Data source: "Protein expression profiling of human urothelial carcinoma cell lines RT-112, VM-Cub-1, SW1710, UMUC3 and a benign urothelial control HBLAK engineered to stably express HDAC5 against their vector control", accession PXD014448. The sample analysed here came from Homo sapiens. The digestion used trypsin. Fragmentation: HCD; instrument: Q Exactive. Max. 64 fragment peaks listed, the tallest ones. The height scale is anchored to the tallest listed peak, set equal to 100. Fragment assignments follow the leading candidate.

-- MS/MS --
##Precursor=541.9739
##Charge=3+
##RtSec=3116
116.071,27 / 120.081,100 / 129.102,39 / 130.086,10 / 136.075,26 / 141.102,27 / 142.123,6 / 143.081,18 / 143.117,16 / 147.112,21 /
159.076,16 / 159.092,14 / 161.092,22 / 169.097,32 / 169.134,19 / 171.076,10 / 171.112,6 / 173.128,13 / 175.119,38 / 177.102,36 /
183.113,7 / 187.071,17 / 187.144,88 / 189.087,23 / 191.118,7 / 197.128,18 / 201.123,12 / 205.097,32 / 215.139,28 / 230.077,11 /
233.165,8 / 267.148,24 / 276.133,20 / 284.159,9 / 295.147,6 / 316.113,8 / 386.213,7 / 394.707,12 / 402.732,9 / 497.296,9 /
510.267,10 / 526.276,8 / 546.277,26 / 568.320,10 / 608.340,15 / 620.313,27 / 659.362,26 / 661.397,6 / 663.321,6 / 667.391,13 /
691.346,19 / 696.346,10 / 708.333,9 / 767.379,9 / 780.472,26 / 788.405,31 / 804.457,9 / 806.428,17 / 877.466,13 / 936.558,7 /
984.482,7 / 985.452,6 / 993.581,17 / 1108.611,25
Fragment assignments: 147.112 is y1+ +K, 568.320 is y4+ +H[+57.0215]VQ, 667.391 is y5+ +V, 780.472 is y6+ +L, 936.558 is y8+ +GV, 993.581 is y9+ +G, 497.296 is y9++, 1108.611 is y10+ +D, 189.087 is b2+ +ST, 129.102 is y1-H2O+, 130.086 is y1-NH3+, 171.076 is b2-H2O+, 284.159 is b3-H2O+, 161.092 is a2+
Likeliest peptide: STITLDGGVLVH[+57.0215]VQK - 70%